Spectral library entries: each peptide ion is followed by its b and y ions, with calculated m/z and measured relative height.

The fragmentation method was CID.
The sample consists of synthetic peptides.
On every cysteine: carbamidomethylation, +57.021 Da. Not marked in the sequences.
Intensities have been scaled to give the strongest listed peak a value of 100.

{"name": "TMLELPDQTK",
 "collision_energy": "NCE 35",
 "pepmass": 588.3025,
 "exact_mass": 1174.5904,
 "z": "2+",
 "peak_list": [[233.095,35,"b2"],[248.160,3,"y2"],[294.653,1,"y5++"],[346.180,16,"b3"],[351.195,1,"y6++"],[376.219,9,"y3"],[472.258,29,"y8++"],[475.222,37,"b4"],[491.246,6,"y4"],[537.779,6,"y9++"],[588.299,1,"y5"],[588.306,1,"b5"],[685.359,3,"b6"],[701.383,65,"y6"],[800.386,3,"b7"],[830.425,63,"y7"],[928.444,4,"b8"],[943.509,100,"y8"],[1029.492,5,"b9"],[1074.550,1,"y9"]]}

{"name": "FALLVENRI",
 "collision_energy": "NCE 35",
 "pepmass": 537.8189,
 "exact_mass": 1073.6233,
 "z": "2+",
 "peak_list": [[219.113,21,"b2"],[266.148,1,"y4++"],[288.203,8,"y2"],[315.682,1,"y5++"],[332.197,42,"b3"],[372.224,1,"y6++"],[402.246,22,"y3"],[428.766,20,"y7++"],[445.281,43,"b4"],[464.285,3,"y8++"],[472.272,68,"b8++"],[531.289,60,"y4"],[544.349,6,"b5"],[630.357,100,"y5"],[673.392,12,"b6"],[743.441,42,"y6"],[787.435,2,"b7"],[856.525,22,"y7"],[927.562,2,"y8"],[943.536,4,"b8"]]}

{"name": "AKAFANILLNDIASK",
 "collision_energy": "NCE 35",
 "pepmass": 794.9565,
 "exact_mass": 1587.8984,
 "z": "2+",
 "peak_list": [[234.145,5,"y2"],[271.176,4,"b3"],[305.182,14,"y3"],[358.708,1,"b7++"],[418.245,32,"b4"],[418.266,32,"y4"],[437.256,1,"y8++"],[489.282,12,"b5"],[493.798,1,"y9++"],[533.293,11,"y5"],[550.819,1,"y10++"],[586.327,13,"b11++"],[586.338,13,"y11++"],[603.325,5,"b6"],[647.336,39,"y6"],[659.872,1,"y12++"],[678.388,1,"b13++"],[695.390,1,"y13++"],[716.409,35,"b7"],[721.904,1,"b14++"],[759.438,8,"y14++"],[760.420,55,"y7"],[829.493,21,"b8"],[873.504,100,"y8"],[942.577,25,"b9"],[986.588,26,"y9"],[1056.620,6,"b10"],[1100.631,53,"y10"],[1171.647,69,"b11"],[1171.668,69,"y11"],[1284.731,18,"b12"],[1318.737,31,"y12"],[1355.768,18,"b13"],[1389.774,45,"y13"],[1442.800,7,"b14"],[1517.869,1,"y14"]]}

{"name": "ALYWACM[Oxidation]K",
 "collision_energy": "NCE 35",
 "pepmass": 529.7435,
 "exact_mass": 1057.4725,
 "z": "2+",
 "peak_list": [[185.128,9,"b2"],[263.112,1,"y4++"],[294.148,3,"y2"],[348.192,18,"b3"],[356.151,1,"y5++"],[437.683,100,"y6++"],[454.179,17,"y3"],[494.225,6,"y7++"],[525.216,4,"y4"],[534.271,1,"b4"],[605.308,11,"b5"],[711.295,64,"y5"],[765.339,2,"b6"],[874.359,57,"y6"],[912.374,4,"b7"],[987.443,1,"y7"]]}